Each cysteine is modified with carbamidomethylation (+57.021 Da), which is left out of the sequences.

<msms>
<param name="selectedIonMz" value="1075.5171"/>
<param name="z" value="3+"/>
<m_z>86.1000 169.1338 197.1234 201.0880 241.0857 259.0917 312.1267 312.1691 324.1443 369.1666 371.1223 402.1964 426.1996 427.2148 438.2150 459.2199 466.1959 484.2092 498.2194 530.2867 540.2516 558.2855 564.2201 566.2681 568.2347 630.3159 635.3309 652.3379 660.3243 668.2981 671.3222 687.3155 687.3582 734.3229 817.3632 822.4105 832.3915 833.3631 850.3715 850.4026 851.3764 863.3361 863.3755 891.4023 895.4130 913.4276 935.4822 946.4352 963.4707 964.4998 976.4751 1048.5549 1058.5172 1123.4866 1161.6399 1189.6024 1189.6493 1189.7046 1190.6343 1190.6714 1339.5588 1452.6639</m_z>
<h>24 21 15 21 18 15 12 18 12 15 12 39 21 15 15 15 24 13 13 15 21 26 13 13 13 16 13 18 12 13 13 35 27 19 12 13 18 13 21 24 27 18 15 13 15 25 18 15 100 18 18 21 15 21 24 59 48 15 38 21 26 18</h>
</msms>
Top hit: KGTDGVEYLLIPVDNGTLTDFLEKEEEEA
Estimated probability: 90%
Mods: none | Precursor mass error: -11.3 ppm | Bond coverage: 9 of 28 | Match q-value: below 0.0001 | Source protein: Origin recognition complex subunit 2 (ORC2, Q13416)
Ion assignments: 201.09 y(2)-H2O | 402.20 b(4) | 426.20 int PVDN | 459.22 b(5) | 558.29 b(6) | 635.33 b(12)-NH3^2 | 734.32 y(6) | 832.39 b(8)-H2O | 833.36 b(8)-NH3 | 850.40 b(8) | 863.38 y(7) | 935.48 a(9) | 946.44 b(9)-NH3 | 963.47 b(9) | 1189.65 b(11) | 1452.66 y(12)

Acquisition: The sample under study is from Homo sapiens. The protease here was trypsin. Data were collected on TripleTOF 5600.